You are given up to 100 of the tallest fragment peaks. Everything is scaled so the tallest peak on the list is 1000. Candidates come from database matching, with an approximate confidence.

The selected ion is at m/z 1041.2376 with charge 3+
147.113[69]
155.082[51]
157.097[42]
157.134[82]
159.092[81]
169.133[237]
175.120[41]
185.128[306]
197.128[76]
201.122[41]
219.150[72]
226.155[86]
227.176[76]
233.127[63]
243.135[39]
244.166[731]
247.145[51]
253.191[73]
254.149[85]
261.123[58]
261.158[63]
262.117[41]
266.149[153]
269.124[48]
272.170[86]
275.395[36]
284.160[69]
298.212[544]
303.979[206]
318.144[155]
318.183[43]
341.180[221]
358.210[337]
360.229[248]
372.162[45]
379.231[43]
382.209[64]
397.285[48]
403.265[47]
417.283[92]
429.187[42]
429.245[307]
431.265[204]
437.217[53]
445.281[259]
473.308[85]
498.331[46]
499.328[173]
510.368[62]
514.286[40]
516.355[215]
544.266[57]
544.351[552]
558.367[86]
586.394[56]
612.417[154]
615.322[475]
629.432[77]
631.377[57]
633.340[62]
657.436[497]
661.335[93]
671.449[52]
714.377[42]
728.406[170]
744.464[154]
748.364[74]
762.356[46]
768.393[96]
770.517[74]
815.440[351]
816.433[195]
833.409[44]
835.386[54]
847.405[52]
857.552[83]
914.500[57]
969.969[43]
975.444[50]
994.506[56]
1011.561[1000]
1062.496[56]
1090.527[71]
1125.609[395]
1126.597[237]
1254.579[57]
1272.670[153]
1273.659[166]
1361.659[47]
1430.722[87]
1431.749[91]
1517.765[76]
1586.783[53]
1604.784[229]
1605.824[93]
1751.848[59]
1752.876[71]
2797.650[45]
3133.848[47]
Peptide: ALLFVLLSPVGPYFSSGTFNPVSLWANPK
Confidence: fairly confident, 90%
Modifications: none
Elemental formula: C152H225N33O38
Error: +7.1 ppm
Matched intensity: 71%
Bond coverage: 22 of 28
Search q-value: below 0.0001
Species: Homo sapiens
Marked peaks: 147.113 y1, 155.082 int GP, 157.097 int VG, 157.134 a2, 159.092 imm W, 169.133 int PV-CO, 185.128 b2, 197.128 int PV, 201.122 int LS, 219.150 int FV-CO, 226.155 y2-H2O, 227.176 int LL, 233.127 int PY-CO, 244.166 y2, 247.145 int FV, 254.149 int PVG, 261.123 int PY, 261.158 int LF, 262.117 int FN, 266.149 int SPV-H2O, 284.160 int SPV, 298.212 b3, 318.144 int GPY, 341.180 y3-NH3, 358.210 y3, 360.229 int LFV, 417.283 a4, 429.245 y4, 445.281 b4, 473.308 int LLFV, 516.355 a5, 544.351 b5, 615.322 y5, 657.436 b6, 661.335 int PVGPYF, 728.406 y6, 770.517 b7, 815.440 y7, 857.552 b8, 914.500 y8, 1011.561 y9, 1125.609 y10, 1272.670 y11, 1430.722 y13, 1517.765 y14, 1586.783 y15-H2O, 1604.784 y15, 1751.848 y16

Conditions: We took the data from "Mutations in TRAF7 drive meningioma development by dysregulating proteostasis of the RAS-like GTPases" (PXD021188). In terms of species, the sample is from Homo sapiens. The study asks how loss of the E3 ubiquitin ligase TRAF7, mutated in meningioma, rewires the proteome of primary meningeal cells. These shotgun proteome runs likely compare TRAF7 knockdown (shTRAF7) with GFP control knockdown (shGFP), in triplicate. Recorded for this sample: material: primary meningeal cells; extract: tryptic digest, total proteome. The peptides result from digestion with trypsin. Instrument for these spectra: Q Exactive HF.